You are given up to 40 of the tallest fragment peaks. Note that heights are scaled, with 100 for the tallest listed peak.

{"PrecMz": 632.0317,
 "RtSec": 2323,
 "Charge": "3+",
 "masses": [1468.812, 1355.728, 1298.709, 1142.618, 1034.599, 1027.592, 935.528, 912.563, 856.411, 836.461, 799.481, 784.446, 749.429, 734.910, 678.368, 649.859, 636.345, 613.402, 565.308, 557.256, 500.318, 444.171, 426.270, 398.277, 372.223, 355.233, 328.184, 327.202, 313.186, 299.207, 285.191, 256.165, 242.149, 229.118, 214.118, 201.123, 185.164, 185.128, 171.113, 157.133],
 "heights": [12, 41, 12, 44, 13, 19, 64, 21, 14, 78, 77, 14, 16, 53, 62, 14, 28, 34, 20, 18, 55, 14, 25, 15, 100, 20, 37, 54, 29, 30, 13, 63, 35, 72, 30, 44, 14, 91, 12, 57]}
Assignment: LAAAVLGGVDDIWIKPGAK (prob. 0.99)
Modifications: none | Elemental formula: C88H144N22O24 | Theoretical neutral mass: 1893.0724 Da | Precursor error: +0.5 ppm | Explained intensity: 77% | Bonds covered: 13 of 18 | Stretches of unproven order: L1-A2, G8-V9, P16-K19
Ions assigned:
ion	m/z
y4	372.223
b2	185.128
y7	799.481
internal DI	229.118
b3	256.165
y13^2+	678.368
a2	157.133
y5	500.318
b4	327.202
y14^2+	734.910
y2-NH3	201.123
y10	1142.618
y13	1355.728
y5-NH3^2+	242.149
y6	613.402
a4	299.207
internal AAA	214.118
internal AAAV	313.186
b5	426.270
y8	912.563
internal AAVL	355.233
y9	1027.592
a5	398.277
y12^2+	649.859
y15^2+	784.446
y14	1468.812
internal AV	171.113
y12	1298.709

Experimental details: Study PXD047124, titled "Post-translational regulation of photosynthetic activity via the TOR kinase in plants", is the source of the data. The sample was obtained from Nicotiana benthamiana. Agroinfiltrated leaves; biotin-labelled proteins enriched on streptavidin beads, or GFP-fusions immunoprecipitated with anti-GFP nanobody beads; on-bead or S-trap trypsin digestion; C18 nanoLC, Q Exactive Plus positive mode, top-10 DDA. Sample conditions: material: leaf. The sample was digested using trypsin. MS/MS fragmentation: HCD.